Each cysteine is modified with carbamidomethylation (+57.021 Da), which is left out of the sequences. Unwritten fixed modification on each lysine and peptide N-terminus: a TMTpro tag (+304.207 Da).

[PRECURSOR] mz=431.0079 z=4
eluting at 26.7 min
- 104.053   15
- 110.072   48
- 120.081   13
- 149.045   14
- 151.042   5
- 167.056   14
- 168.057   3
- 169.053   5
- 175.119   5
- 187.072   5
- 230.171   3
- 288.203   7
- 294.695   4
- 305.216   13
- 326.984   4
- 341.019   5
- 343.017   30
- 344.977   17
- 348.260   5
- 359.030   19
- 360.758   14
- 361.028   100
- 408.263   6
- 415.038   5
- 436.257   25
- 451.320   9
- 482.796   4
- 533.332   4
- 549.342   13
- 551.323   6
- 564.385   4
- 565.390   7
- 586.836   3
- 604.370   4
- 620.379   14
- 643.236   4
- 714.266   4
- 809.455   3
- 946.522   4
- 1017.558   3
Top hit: MLAHEDLRK
Match probability: 99%
Modified residues: only the fixed ones | Elemental formula: C63[13C]14H131N17[15N]4O20S | Monoisotopic mass: 1719.9951 Da | Precursor error: +4.3 ppm | Matched intensity: 36% | Bonds covered: 6 of 8 | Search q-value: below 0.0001 | Neutral mass: 1720.002 Da | Residues whose order the peaks leave open: E5-D6, L7-R8
Fragment assignments:
104.053  Imm-M
110.072  Imm-H
305.216  intact tag
360.758  y3++
408.263  a1
436.257  b1
451.320  y1
482.796  y5++
549.342  b2
551.323  y6++
586.836  y7++
620.379  b3

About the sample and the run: The sample derives from Mus musculus. Sample details: material: medial prefrontal cortex. Protease: trypsin. The instrument used was Orbitrap Fusion Lumos.